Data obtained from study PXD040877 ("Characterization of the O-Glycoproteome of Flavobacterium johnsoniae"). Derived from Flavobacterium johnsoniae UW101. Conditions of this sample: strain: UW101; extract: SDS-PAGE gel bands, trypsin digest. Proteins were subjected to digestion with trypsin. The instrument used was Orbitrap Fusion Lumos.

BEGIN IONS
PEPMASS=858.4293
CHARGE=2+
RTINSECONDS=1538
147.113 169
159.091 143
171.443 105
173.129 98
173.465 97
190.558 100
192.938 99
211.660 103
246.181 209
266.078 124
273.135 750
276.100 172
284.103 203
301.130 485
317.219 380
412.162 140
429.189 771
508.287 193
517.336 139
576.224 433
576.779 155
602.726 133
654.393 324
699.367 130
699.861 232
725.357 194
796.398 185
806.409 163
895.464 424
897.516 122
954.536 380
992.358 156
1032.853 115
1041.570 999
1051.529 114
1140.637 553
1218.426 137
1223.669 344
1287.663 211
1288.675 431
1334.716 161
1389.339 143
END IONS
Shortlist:
* NWQM(ox)VSGGSVHTVAVK, 99%
Theoretical neutral mass: 1714.8461 Da
Intensity explained: 68%
Bond coverage: 11 of 15
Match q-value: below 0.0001
Organism: Flavobacterium johnsoniae
Order taken from the database: N1-W2, G8-V10, T12-V13
Peak assignments:
1041.570 → y11
429.189 → b3
273.135 → a2
1140.637 → y12
301.130 → b2
576.224 → b4
954.536 → y10
317.219 → y3
1223.669 → y13-CH4SO
654.393 → y6
699.861 → y14-NH3 2+
1287.663 → y13
246.181 → y2
284.103 → b2-NH3
276.100 → int. QM(ox)
147.113 → y1
159.091 → imm. W
412.162 → b3-NH3
517.336 → y5
699.367 → y14-H2O 2+
897.516 → y9